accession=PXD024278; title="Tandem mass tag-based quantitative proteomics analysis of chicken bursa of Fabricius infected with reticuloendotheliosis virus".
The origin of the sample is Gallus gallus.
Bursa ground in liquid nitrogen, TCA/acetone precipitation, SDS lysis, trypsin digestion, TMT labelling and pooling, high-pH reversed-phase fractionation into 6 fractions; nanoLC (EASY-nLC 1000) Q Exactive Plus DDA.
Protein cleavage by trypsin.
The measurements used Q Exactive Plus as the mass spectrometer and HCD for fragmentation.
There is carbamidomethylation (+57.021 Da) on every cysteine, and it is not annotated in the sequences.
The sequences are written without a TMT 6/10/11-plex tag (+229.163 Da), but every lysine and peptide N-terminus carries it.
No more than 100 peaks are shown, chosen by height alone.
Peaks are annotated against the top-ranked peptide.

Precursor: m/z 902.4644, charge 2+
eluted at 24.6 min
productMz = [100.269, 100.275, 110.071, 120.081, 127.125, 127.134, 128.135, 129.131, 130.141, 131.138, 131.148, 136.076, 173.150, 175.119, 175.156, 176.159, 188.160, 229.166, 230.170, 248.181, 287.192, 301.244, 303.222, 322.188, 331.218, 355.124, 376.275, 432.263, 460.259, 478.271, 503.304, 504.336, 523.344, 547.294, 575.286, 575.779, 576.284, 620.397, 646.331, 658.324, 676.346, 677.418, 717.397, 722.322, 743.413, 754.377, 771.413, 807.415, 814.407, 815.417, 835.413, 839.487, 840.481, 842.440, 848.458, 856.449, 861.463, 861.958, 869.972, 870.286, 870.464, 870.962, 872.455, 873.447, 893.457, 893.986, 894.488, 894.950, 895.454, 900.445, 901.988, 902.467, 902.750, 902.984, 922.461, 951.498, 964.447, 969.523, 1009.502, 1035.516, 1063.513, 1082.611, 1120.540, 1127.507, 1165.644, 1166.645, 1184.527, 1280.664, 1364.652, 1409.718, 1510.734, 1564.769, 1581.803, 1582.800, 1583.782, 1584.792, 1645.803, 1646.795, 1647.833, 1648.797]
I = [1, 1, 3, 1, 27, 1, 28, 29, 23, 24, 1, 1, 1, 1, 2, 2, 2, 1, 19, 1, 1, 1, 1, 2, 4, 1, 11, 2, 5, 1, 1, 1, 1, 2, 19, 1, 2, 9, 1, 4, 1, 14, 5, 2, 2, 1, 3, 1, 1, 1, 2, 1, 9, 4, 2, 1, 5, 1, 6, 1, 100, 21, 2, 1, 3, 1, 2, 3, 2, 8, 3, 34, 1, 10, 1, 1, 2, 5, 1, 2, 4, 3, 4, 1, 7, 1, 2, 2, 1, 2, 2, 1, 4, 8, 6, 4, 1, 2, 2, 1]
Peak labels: 120.081 is Imm-F | 127.125 is reporter | 127.134 is reporter | 128.135 is reporter | 129.131 is reporter | 130.141 is reporter | 131.138 is reporter | 131.148 is reporter | 136.076 is Imm-Y | 230.170 is cleaved tag | 303.222 is a1 | 331.218 is b1 | 376.275 is y1 | 432.263 is a2 | 460.259 is b2 | 523.344 is y2 | 547.294 is a3 | 575.286 is b3 | 576.284 is b3+i | 620.397 is y3 | 658.324 is b4-64 | 677.418 is y4 | 722.322 is b4 | 807.415 is a5 | 835.413 is b5 | 840.481 is y5 | 870.464 is parent-64^2 | 870.962 is parent-64^2+i | 893.457 is parent-18^2 | 900.445 is b6-64 | 902.467 is parent^2 | 964.447 is b6 | 969.523 is y6 | 1063.513 is b7-64 | 1082.611 is y7 | 1120.540 is b8-64 | 1127.507 is b7 | 1165.644 is y8-64 | 1166.645 is y8-64+i | 1184.527 is b8 | 1280.664 is y9-64 | 1364.652 is b10-64 | 1409.718 is y10-64
Likeliest peptide: TEDM(ox)IEYGPFK
Assignment confidence: confident
Close rivals: none
PTMs: oxidation on M4; Calculated monoisotopic mass: 1802.9166 Da; Mass error: -1.3 ppm; Share of listed intensity explained: 78%; Bond coverage: 10 of 10; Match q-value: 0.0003; Neutral mass: 1802.914 Da; Residues the ladder does not order: none